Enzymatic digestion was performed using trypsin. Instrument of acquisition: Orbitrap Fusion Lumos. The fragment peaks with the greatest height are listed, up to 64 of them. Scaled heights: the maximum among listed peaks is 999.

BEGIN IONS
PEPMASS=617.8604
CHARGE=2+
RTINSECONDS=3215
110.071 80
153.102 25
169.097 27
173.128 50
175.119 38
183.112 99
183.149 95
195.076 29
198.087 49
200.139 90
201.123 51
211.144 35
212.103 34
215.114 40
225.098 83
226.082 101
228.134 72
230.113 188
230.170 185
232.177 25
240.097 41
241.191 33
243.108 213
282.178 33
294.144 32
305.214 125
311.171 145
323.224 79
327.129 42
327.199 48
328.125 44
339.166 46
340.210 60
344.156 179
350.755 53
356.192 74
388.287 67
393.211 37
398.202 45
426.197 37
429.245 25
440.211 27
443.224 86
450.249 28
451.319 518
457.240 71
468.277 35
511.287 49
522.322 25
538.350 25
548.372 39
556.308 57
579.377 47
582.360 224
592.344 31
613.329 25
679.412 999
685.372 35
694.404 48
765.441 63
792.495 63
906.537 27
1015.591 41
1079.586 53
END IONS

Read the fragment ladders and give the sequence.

Taking the precursor at m/z 617.8604 with its charge of 2+, we get a neutral mass of 1233.706 Da.

Take water plus a proton (19.018) as the start and read the y series from the C-terminus:
y1 451.319: +432.301 = K(+304.21)
y2 582.360: +131.041 = M
y3 679.412: +97.052 = P
y4 792.495: +113.083 = L/I
y5 906.537: +114.042 = N
Delta mass, final y ion to intact peptide (MH+): 328.18 = an open gap

b series, N-terminal residue first, counted from a proton (1.007):
b2 201.123: +200.116 = maybe L/I + S, or T + V; order not shown
b4 443.224: +242.101 = maybe N + Q; order not shown
b5 556.308: +113.084 = L/I
Gap between the last b ion and the whole peptide (MH+, less water): 660.39 = an open gap

b 201.123 plus y 906.537 differs from the neutral mass plus two protons by 128.06 = Q

Together the steps give <200.116>QNLPMK[+304.2071], with each open stretch written as its mass. Any L could be I.

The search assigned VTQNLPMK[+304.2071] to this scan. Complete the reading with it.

200.116 Da is VT, whose residues add up to 200.116.
The whole peptide comes to 1233.708 Da, against 1233.706 measured.

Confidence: 99%
Explained peaks:
173.128	a2
183.112	b2-H2O
183.149	int LP-CO
200.139	int NL-CO
201.123	b2
211.144	int LP
212.103	int TQ-H2O
215.114	int QN-CO
228.134	int NL
230.113	int TQ
243.108	int QN
305.214	tag ion
311.171	b3-H2O
344.156	int TQN
356.192	int QNL
426.197	b4-NH3
443.224	b4
451.319	y1
457.240	int TQNL
556.308	b5
582.360	y2
679.412	y3
792.495	y4
906.537	y5